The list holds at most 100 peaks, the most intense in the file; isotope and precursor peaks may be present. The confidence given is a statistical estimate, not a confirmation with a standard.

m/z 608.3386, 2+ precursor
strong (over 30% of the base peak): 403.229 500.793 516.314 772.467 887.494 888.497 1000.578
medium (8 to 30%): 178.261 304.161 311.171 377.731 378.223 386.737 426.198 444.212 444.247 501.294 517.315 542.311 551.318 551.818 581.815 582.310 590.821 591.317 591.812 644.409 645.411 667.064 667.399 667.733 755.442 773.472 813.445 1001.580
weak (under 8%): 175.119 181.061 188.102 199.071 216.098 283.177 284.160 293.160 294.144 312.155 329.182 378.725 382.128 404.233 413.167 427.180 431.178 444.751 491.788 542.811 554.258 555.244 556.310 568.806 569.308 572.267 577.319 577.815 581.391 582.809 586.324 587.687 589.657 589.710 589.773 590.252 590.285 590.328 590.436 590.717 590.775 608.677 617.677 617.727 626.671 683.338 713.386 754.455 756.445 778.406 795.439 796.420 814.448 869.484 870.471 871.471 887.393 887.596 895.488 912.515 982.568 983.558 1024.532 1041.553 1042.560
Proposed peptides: {"NTIDQKIVER": "99%"}
PTMs: none; Error: +0.6 ppm; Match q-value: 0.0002; Precursor neutral mass: 1214.663 Da; Stretches of unproven order: none
Matched peaks: 887.494 [y7], 772.467 [y6], 516.314 [y4], 500.793 [y8^2+], 403.229 [y3], 888.497 [y7 M+1], 1000.578 [y8], 644.409 [y5], 773.472 [y6 M+1], 551.318 [y9^2+], 501.294 [y8^2+ M+1], 1001.580 [y8 M+1], 813.445 [b7], 378.223 [y6-NH3^2+], 551.818 [y9^2+ M+1], 386.737 [y6^2+], 444.247 [y7^2+], 444.212 [b4], 426.198 [b4-H2O], 311.171 [b3-H2O], 304.161 [y2], 645.411 [y5 M+1], 517.315 [y4 M+1], 542.311 [y9-H2O^2+], 755.442 [y6-NH3], 377.731 [y6-H2O^2+], 216.098 [b2], 796.420 [b7-NH3], 427.180 [b4-NH3], 870.471 [y7-NH3], 329.182 [b3], 912.515 [b8], 404.233 [y3 M+1], 1041.553 [b9], 869.484 [y7-H2O], 175.119 [y1], 378.725 [y6-NH3^2+ M+1], 572.267 [b5], 542.811 [y9-H2O^2+ M+1], 1024.532 [b9-NH3], 1042.560 [b9 M+1], 795.439 [b7-H2O], 983.558 [y8-NH3], 444.751 [y7^2+ M+1], 754.455 [y6-H2O], 199.071 [b2-NH3], 312.155 [b3-NH3], 491.788 [y8-H2O^2+], 756.445 [y6-NH3 M+1], 554.258 [b5-H2O], 188.102 [a2], 814.448 [b7 M+1], 683.338 [b6-NH3], 895.488 [b8-NH3], 871.471 [y7-NH3 M+1], 555.244 [b5-NH3], 982.568 [y8-H2O]

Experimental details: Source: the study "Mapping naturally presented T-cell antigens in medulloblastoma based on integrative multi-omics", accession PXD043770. The sample material stems from Homo sapiens. Experimental condition: material: brain tumor tissue; clinical group: medulloblastoma; extract: HLA class I immunoprecipitation (W6/32). The workflow contained no protease digestion step. Fragmentation by CID; spectra measured on Orbitrap Fusion Lumos.